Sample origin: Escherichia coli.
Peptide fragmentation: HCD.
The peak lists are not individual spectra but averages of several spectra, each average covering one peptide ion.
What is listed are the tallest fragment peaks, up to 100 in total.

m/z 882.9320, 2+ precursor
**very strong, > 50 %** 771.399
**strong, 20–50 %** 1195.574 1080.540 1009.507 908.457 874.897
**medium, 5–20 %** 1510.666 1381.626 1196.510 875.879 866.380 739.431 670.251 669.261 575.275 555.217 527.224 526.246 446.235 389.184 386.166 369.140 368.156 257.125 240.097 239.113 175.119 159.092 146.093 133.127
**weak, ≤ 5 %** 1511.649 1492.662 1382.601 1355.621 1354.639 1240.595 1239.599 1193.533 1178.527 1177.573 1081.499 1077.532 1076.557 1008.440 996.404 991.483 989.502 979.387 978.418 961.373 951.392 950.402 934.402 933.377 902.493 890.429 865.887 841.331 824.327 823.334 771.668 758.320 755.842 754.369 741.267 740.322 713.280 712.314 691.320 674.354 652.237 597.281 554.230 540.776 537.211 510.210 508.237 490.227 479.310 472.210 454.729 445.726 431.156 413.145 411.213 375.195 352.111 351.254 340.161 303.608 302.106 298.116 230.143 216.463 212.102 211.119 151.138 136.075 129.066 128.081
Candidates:
#1 YDK[Label:2H(4)]DYSSYPYQTVK[Label:2H(4)] (90%)
Elemental formula: C81H105[2H]8N17O27
Monoisotopic mass: 1763.8494 Da
Bonds covered: 10 of 13
Residues whose order the peaks leave open: Y1-K3, P9-Y10
Fragment ions:
  151.138 y1
  351.254 y3
  479.310 y4
  739.431 y6
  902.493 y7
  989.502 y8
  1076.557 y9
  1239.599 y10
  1354.639 y11
  411.213 b3
  526.246 b4
  758.320 b12^2
  133.127 y1-18
  508.237 b4-18
  1008.440 b8-18
  136.075 immonium Y
  1240.595 y10 13C
  1355.621 y11 13C